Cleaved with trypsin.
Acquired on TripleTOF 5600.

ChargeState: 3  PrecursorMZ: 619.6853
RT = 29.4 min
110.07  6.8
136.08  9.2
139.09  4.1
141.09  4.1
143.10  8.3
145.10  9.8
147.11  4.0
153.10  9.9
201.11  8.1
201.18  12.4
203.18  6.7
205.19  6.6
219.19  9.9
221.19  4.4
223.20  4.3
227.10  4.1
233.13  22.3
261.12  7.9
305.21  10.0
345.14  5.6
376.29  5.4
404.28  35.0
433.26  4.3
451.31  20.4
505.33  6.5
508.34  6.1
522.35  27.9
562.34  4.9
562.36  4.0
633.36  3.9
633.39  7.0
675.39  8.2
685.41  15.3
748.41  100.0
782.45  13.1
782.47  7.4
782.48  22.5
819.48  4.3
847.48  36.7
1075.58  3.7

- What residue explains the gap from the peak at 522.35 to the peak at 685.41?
  The two peaks differ by 163.06; this matches tyrosine (Y), residue mass 163.06.

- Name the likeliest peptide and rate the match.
  (+304.21)-VTGADVPMPYAK(+304.21) (confidence 0.99)

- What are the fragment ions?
  y1 at 451.31; y2 at 522.35; y3 at 685.41; y4 at 782.47; b1 at 404.28; b2 at 505.33; b3 at 562.36; b4 at 633.39; b5 at 748.41; b6 at 847.48; b8 at 1075.58; a1 at 376.29; a6 at 819.48; internal PY-CO at 233.13; internal PY at 261.12; internal TGAD at 345.14; imm. Y at 136.08; cleaved tag at 305.21

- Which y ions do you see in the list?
  y1, y2, y3 and y4.

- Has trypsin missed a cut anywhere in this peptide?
  No.

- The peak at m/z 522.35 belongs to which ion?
  The peak at m/z 522.35 belongs to y2, i.e. the last 2 residues (AK), charge 1+.

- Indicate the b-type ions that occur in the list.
  b1, b2, b3, b4, b5, b6 and b8.